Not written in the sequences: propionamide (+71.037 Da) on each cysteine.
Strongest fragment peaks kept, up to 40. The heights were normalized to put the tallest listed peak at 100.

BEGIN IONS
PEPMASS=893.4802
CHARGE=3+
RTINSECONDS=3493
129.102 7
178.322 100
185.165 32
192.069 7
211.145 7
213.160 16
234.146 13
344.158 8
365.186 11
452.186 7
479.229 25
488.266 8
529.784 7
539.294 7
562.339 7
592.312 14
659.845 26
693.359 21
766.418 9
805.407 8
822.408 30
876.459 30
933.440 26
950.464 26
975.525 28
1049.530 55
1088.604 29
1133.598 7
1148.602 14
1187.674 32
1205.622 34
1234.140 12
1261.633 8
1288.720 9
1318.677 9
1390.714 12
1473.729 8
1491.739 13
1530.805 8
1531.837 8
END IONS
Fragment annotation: y1-H2O = 129.102 | a2 = 185.165 | internal LP = 211.145 | b2 = 213.160 | y2 = 234.146 | internal TGQG = 344.158 | y3 = 365.186 | y4 = 479.229 | internal PITIH = 562.339 | y5 = 592.312 | y6 = 693.359 | y7 = 822.408 | y8-NH3 = 933.440 | y8 = 950.464 | y9 = 1049.530 | b11 = 1088.604 | y10 = 1148.602 | b12 = 1187.674 | y11 = 1205.622 | b13 = 1288.720 | y13 = 1390.714 | y14-H2O = 1473.729 | y14 = 1491.739 | b16 = 1530.805
Possible identities: {"VLPITIHGDAAVTGQGVVQETLNMSK": "secure"}
Mods: none
Formula: C116H196N32O38S
Error: +2.9 ppm
Cleavages seen: 14 of 25
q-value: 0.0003
Residues the ladder does not order: V1-L2, P3-A11, G14-Q15, S25-K26

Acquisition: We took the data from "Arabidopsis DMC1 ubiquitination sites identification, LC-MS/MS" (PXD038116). The sample: organism: Arabidopsis thaliana; material: recombinant DMC1 protein purified from Escherichia coli; treatment: in vitro ubiquitination assay. Enzyme used for proteolysis: trypsin. Instrument of acquisition: Orbitrap Fusion Lumos.